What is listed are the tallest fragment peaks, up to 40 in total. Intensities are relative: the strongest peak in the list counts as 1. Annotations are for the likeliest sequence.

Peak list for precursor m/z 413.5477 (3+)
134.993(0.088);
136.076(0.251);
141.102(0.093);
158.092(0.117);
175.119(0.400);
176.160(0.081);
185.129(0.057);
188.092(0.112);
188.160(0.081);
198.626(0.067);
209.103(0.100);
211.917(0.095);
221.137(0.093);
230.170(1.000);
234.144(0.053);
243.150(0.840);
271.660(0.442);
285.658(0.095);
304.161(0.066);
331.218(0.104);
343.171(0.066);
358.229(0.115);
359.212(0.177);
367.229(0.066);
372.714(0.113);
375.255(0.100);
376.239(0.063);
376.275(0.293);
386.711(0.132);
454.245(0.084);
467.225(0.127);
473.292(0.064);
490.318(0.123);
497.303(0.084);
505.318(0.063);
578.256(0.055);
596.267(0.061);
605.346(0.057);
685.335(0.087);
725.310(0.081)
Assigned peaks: y1 at 175.119 | y2 at 304.161 | y3 at 467.225 | y4 at 596.267 | y5 at 725.310 | b1 at 358.229 | b4^2 at 386.711 | y1-17 at 158.092 | y4-18 at 578.256 | b2-17 at 497.303 | immonium Y at 136.076 | intact tag at 230.170
Best candidate: [TMT6plex]-QREEYER [almost certain]
Mods: a TMT 6/10/11-plex tag on the N-terminus; Formula: C49[13C]4H84N15[15N]O18; Mass error: -3.3 ppm; Bond coverage: 6 of 6; Protein's organism: Mus musculus; Neutral mass: 1237.621 Da; Residues the ladder does not order: none

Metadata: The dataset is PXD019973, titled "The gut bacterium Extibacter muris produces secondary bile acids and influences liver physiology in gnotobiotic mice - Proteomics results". In terms of species, the sample is from Mus musculus. Sample details: material: liver. Proteolysis: trypsin. Instrument used: Q Exactive HF.